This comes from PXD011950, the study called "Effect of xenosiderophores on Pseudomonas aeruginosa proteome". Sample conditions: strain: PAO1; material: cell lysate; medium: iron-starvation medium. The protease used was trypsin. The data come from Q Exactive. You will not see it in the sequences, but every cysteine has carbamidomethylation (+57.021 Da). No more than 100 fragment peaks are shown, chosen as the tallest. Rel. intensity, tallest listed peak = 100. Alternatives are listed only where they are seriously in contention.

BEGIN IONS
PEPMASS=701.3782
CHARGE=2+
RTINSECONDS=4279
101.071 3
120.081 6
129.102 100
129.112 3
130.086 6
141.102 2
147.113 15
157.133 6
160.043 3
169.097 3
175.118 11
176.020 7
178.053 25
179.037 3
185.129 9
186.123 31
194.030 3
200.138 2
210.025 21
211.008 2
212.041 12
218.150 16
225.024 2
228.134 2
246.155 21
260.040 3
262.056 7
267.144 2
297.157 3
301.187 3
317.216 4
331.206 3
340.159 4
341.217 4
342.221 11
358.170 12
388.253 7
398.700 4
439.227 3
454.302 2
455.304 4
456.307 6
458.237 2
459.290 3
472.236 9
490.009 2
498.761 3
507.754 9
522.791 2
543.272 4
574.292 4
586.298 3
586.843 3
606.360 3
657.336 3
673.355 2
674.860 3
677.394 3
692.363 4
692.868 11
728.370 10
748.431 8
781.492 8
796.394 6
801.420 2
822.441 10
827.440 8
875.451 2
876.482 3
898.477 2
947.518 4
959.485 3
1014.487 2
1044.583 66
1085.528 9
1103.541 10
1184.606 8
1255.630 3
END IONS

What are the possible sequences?
N(deam)GGKPAQAAFAAVAK
Assignment confidence: 0.98

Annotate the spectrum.
y(1): 147.113
y(2): 218.150
y(3): 317.216
y(4): 388.253
y(5): 459.290
y(6): 606.360
y(7): 677.394
y(8): 748.431
y(9): 876.482
y(10): 947.518
y(11): 1044.583
y(11)(2+): 522.791
y(12)(2+): 586.843
b(4): 358.170
b(9): 796.394
b(9)(2+): 398.700
b(10)(2+): 472.236
b(11): 1014.487
b(11)(2+): 507.754
b(12): 1085.528
b(12)(2+): 543.272
b(13): 1184.606
b(14): 1255.630
y(1)-H2O: 129.102
y(1)-NH3: 130.086
y(2)-H2O: 200.138
b(4)-H2O: 340.159
prec-H2O(2+): 692.363
prec-NH3(2+): 692.868
int. PAQ: 297.157
int. PAQAA: 439.227
int. PAQAAF: 586.298
imm. Q: 101.071
imm. F: 120.081